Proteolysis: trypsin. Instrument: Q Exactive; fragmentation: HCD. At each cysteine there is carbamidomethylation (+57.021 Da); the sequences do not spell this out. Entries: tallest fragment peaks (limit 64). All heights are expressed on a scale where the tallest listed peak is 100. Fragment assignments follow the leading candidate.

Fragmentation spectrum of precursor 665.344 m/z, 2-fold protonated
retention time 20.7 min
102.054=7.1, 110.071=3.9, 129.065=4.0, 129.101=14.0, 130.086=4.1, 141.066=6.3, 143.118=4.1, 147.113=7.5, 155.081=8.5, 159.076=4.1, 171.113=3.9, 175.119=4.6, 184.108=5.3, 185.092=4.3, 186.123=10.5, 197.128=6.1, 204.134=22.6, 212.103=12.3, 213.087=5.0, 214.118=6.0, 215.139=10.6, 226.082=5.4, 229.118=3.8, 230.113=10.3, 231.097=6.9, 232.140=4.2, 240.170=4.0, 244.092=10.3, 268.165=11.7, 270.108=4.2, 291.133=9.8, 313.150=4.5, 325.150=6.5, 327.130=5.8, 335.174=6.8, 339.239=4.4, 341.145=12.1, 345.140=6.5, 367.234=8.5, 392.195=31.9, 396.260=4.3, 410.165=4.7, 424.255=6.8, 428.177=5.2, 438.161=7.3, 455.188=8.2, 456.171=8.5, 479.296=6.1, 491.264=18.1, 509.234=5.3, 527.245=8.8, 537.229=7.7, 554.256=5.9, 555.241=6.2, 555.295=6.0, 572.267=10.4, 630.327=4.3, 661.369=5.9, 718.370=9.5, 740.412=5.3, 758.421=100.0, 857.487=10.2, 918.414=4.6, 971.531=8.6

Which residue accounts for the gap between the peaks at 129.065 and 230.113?
The gap equals 101.048 and corresponds to threonine (T), which has a residue mass of 101.048.

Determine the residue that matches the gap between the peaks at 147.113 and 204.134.
Gap: 57.021 | Match: glycine (G) | Residue mass: 57.021

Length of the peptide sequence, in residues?
It has 14 residues.

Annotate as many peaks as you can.
y1 +K 147.113, y2 +G 204.134, y3 +M 335.174, y4 +G 392.195, y5 +V 491.264, y7 +GI 661.369, y8 +P 758.421, y9 +V 857.487, y10 +N 971.531, b2 +AG 129.065, b3 +T 230.113, b6 +ENV 572.267, y1-H2O 129.101, y1-NH3 130.086, y2-H2O 186.123, b3-H2O 212.103, b4-H2O 341.145, b5-H2O 455.188, b5-NH3 456.171, b6-H2O 554.256, b6-NH3 555.241, int(GT-H2O) 141.066, int(GI-CO) 143.118, int(PG) 155.081, int(GT) 159.076, int(GI) 171.113, int(VP) 197.128, int(TE-H2O) 213.087, int(NV) 214.118, int(EN-H2O) 226.082, int(TE) 231.097, int(EN) 244.092, int(PGI) 268.165, int(TEN-H2O) 327.130, int(TEN) 345.140, int(VPGI) 367.234, int(PGIVG) 424.255, int(PGIVGM) 555.295, imm. E 102.054

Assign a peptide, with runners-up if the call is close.
AGTENVPGIVGMGK
Assignment confidence: 0.99

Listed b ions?
b2, b3 and b6.

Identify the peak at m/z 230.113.
At m/z 230.113: b3, corresponding to the first 3 residues (AGT), charge 1+.

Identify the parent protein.
Cysteine desulfurase IscS (iscS, A0A1H2SK07, Tepidimicrobium xylanilyticum), residues 236 to 249.